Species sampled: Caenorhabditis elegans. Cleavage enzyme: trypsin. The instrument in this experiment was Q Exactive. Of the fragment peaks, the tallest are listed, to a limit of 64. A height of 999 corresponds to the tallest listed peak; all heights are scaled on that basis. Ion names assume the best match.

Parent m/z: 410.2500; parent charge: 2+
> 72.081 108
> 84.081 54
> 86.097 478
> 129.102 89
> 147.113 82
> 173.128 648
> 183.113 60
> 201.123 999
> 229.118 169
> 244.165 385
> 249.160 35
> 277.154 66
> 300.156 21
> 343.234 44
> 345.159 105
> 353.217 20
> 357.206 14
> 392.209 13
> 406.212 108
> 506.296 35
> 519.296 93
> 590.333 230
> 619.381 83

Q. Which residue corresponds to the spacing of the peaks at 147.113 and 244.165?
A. Gap of 97.052 observed, consistent with residue mass 97.053 for proline (P).

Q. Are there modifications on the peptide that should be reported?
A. No, there is none to report.

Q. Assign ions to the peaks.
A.
- y1, 147.113
- y2, 244.165
- y3, 343.234
- y4, 506.296
- y5, 619.381
- b2, 201.123
- y1-18, 129.102
- b2-18, 183.113
- a2, 173.128
- internal-LY-28, 249.160
- internal-LY, 277.154
- imm V, 72.081
- imm K-17, 84.081
- imm L/I, 86.097

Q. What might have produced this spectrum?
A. SILYVPK
Confidence in the match: near certain
Looks chimeric with: DLAIC[Carbamidomethyl]VK [z=2] - b2 229.118, b3 300.156, y3 406.212, y4 519.296, y5 590.333